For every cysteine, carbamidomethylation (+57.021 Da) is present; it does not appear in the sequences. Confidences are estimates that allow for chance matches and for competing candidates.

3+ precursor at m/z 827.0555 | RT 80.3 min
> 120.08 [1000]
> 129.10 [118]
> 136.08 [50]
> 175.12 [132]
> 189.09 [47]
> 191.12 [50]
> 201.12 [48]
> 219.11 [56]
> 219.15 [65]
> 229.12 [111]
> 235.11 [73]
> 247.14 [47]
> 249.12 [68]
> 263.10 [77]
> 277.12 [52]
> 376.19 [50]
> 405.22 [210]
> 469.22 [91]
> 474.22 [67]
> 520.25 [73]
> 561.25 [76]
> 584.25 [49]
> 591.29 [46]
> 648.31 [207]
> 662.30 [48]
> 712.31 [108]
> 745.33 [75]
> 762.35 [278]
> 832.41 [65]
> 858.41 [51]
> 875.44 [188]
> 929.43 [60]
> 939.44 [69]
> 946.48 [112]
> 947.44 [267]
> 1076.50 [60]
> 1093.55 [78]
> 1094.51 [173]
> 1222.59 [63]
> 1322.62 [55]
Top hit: STDKETGLDFVEFALNGADFM(+15.99)R - 0.99
Modifications: oxidation on M21
Mass error: +3.0 ppm
Intensity explained: 92%
Bonds covered: 12 of 21
Species: Treponema denticola
Precursor neutral mass: 2478.145 Da
Stretches of unproven order: S1-T2, D3-E5, G7-L8, V11-E12, F13-A14, L15-N16, G17-A18, F20-M21
Interpreted peaks: 175.12 = y1, 469.22 = y3, 584.25 = y4, 712.31 = y6, 939.44 = y8, 189.09 = b2, 561.25 = b5, 662.30 = b6, 832.41 = b8, 947.44 = b9, 474.22 = b9++, 1094.51 = b10, 1322.62 = b12, 405.22 = y3-CH4SO, 520.25 = y4-CH4SO, 591.29 = y5-CH4SO, 648.31 = y6-CH4SO, 875.44 = y8-CH4SO, 946.48 = y9-CH4SO, 1093.55 = y10-CH4SO, 1222.59 = y11-CH4SO, 1076.50 = b10-H2O, 762.35 = b14-NH3++, 191.12 = int FA-CO, 201.12 = int LD-CO, 219.11 = int FA, 219.15 = int FV-CO, 229.12 = int LD, 235.11 = int DF-CO, 247.14 = int FV, 249.12 = int EF-CO, 263.10 = int DF, 277.12 = int EF, 376.19 = int LDF, 120.08 = imm F

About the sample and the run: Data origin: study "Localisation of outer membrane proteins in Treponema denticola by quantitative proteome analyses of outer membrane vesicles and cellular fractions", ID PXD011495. Source species: Treponema denticola ATCC 35405. Peptides were generated by digestion with trypsin. Instrument: Q Exactive; fragmentation: HCD.